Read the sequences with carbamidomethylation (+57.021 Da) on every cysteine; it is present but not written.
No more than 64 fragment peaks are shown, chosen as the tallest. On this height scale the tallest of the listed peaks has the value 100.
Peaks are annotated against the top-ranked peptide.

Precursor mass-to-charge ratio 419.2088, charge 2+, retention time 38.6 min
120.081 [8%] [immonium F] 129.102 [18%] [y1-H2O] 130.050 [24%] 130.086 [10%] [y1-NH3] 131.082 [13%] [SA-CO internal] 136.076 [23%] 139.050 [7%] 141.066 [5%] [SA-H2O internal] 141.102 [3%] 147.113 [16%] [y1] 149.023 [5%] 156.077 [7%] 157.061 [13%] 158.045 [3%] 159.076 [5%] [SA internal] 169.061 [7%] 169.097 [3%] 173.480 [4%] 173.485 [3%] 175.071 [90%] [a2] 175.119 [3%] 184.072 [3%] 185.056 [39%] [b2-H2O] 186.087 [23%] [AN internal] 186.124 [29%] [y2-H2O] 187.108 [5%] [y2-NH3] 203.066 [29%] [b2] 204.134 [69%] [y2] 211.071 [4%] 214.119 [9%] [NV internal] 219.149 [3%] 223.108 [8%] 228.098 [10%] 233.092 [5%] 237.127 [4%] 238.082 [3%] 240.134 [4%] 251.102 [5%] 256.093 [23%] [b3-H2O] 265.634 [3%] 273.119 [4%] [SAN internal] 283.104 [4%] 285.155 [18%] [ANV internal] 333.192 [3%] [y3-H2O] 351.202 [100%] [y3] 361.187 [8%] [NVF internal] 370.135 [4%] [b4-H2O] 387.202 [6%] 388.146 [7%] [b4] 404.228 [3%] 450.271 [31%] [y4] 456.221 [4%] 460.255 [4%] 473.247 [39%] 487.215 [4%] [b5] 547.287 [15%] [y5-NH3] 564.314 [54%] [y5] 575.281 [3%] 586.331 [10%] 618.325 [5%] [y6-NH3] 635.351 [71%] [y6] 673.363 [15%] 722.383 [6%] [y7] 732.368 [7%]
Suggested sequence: DSANVFGK
Conf.: secure, 99%
Modified residues: none; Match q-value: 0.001; Observed mass: 836.403 Da; Peptide ends: one end was not made by the enzyme; Residues the ladder does not order: none

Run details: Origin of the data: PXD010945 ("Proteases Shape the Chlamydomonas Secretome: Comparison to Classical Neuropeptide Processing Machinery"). The sample was obtained from Chlamydomonas reinhardtii. Sample details: material: soluble secretome of mating gametes; extract: SDS-PAGE gel slice, tryptic digest. Proteolysis: trypsin. Setup: Orbitrap Fusion, HCD.